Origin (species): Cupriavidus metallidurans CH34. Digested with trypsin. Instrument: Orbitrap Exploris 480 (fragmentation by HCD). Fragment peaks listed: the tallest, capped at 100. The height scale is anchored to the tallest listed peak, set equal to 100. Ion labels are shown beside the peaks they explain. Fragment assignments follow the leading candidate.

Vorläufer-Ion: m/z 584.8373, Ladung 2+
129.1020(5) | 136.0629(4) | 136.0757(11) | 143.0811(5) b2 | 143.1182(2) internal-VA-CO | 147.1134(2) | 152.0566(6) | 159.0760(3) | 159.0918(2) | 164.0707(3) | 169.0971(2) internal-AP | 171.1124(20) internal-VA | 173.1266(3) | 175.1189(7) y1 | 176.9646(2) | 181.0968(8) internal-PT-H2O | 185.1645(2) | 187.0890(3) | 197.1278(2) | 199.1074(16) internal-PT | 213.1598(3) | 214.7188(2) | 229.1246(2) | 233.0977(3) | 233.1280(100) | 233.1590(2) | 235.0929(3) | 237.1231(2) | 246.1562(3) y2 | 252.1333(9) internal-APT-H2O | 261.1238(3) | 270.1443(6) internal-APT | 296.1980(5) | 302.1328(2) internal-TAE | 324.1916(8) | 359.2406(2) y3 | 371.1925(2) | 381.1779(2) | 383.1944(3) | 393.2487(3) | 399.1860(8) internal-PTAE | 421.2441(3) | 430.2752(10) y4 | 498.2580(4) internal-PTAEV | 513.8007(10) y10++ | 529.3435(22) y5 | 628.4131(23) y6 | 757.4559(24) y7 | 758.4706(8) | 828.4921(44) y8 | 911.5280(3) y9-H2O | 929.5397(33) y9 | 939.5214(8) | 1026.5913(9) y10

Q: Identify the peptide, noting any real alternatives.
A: AAPTAEVVALAR (0.99)

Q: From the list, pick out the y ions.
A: y1, y2, y3, y4, y5, y6, y7, y8, y9 and y10.

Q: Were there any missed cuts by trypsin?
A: No missed cleavages.

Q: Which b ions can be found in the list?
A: b2.